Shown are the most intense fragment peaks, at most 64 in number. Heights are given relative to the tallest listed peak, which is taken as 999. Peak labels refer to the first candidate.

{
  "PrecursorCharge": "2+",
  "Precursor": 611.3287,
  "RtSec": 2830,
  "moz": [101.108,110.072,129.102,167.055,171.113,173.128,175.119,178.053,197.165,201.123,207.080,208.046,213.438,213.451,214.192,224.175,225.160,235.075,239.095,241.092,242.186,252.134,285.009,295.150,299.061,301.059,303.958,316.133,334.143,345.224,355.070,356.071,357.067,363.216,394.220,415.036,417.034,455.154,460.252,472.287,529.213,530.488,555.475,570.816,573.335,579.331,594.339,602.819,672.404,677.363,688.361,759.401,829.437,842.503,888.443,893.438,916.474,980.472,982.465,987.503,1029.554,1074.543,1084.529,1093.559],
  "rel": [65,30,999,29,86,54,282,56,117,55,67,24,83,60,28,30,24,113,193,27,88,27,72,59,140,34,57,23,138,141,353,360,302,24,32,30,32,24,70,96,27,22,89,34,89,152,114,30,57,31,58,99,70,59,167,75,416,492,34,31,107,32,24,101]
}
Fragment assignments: {"175.12": "y1 +R", "677.36": "y5", "893.44": "y7 +SE", "980.47": "y8 +S", "1093.56": "y9 +I", "242.19": "b2 +KI", "829.44": "y7-CH4SO", "916.47": "y8-CH4SO", "1029.55": "y9-CH4SO", "224.18": "b2-H2O", "225.16": "b2-NH3", "101.11": "a1", "214.19": "a2", "579.33": "parent-CH4SO++", "602.82": "parent-NH3++"}
Rank 1: KISSELEM(+15.99)LR, probability 0.99
Molecular formula: C51H92N14O18S
Theoretical neutral mass: 1220.6435 Da
Intensity explained: 29%
Bond coverage: 5 of 9
Protein: Leucine zipper protein 1 (Luzp1, Q8R4U7)
Position in protein: 150-159
Precursor neutral mass: 1220.643 Da
Residues whose order the peaks leave open: S4-E5, L6-L9

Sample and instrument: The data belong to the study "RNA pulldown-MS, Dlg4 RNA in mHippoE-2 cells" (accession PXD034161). Species of origin: Mus musculus. Recorded for this sample: strain: mHippoE-2; material: hippocampal cell line lysate; extract: RNA pulldown, streptavidin-agarose, biotin elution. The sample was digested using trypsin. Source instrument: Q Exactive HF.